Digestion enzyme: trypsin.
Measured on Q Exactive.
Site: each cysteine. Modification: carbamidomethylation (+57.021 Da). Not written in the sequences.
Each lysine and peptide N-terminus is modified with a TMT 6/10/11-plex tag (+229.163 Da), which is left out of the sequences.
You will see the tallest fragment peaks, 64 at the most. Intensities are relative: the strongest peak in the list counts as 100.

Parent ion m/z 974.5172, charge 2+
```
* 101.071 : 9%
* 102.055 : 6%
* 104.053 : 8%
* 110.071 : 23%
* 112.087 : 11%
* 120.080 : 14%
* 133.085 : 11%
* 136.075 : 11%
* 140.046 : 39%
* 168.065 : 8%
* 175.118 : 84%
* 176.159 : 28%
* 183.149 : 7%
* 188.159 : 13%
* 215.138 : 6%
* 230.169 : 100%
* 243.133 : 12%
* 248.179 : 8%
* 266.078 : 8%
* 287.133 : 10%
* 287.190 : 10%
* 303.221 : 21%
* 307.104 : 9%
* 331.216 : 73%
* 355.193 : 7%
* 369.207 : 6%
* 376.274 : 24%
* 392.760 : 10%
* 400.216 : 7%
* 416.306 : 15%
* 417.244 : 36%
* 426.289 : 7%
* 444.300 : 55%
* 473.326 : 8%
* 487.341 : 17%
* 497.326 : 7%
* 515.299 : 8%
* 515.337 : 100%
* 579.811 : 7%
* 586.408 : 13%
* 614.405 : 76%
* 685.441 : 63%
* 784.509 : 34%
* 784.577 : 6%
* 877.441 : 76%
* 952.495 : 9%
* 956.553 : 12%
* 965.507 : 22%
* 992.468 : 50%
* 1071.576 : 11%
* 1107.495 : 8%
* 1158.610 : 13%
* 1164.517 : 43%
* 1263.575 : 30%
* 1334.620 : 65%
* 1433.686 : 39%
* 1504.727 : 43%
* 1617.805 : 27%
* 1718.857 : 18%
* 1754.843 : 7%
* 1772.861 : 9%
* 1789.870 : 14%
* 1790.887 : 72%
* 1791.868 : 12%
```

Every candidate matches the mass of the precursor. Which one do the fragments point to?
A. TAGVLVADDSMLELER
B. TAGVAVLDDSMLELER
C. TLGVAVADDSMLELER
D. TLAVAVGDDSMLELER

D: TLAVAVGDDSMLELER. A count of matched b and y ions gives 10 for A, 10 for B, 12 for C and 20 for D.

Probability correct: 0.99
Matched peaks:
- 515.34: b3
- 230.17: intact tag
- 175.12: y1
- 614.41: b4
- 877.44: y7
- 331.22: b1
- 1334.62: y12
- 685.44: b5
- 444.30: b2
- 992.47: y8
- 1164.52: y10
- 1504.73: y14
- 1433.69: y13
- 417.24: y3
- 784.51: b6
- 1263.58: y11
- 1617.81: y15
- 965.51: precursor-H2O++
- 303.22: a1
- 487.34: a3
- 416.31: a2
- 1158.61: b10
- 586.41: a4
- 243.13: int LE
- 956.55: b8
- 112.09: R-NH3 immonium
- 1071.58: b9
- 287.13: y2-NH3
- 1107.50: y9
- 104.05: M immonium
- 426.29: b2-H2O
- 497.33: b3-H2O
- 400.22: y3-NH3
- 102.06: E immonium
- 215.14: int LE-CO